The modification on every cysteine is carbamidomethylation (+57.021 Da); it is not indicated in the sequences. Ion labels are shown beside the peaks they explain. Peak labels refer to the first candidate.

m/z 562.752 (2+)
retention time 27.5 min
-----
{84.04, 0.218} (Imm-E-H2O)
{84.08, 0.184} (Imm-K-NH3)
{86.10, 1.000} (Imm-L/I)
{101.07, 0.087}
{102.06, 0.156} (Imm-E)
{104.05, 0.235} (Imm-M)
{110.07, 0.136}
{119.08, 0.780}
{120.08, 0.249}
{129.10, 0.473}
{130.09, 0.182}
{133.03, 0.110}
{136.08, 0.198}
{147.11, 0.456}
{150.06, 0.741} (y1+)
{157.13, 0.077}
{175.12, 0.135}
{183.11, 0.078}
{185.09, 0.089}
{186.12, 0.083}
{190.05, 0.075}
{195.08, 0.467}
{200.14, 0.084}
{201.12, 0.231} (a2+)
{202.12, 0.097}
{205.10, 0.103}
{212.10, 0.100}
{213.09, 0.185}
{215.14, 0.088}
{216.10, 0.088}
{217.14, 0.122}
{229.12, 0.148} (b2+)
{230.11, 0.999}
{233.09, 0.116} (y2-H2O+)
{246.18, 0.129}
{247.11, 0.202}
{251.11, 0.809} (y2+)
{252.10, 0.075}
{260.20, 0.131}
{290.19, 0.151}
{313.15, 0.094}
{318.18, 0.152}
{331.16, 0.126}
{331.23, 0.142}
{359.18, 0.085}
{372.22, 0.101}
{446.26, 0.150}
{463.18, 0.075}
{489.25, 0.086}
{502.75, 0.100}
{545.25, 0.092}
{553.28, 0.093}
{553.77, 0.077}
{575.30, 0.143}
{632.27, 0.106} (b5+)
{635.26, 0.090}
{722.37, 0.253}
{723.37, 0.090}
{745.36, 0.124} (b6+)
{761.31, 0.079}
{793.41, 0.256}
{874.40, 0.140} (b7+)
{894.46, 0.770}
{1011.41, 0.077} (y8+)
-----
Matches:
1. IDKDCLETM, 99%
Calculated monoisotopic mass: 1123.4889 Da; Bond coverage: 6 of 8; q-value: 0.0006; Taxon: Psylliodes chrysocephalus; Observed mass: 1123.489 Da

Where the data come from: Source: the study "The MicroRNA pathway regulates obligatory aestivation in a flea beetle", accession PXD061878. The analysed material came from Psylliodes chrysocephalus. The sample: material: whole body, adult females (pool of 4). Digestion was done with trypsin. Mass spectrometer: Q Exactive. Fragmentation method: HCD.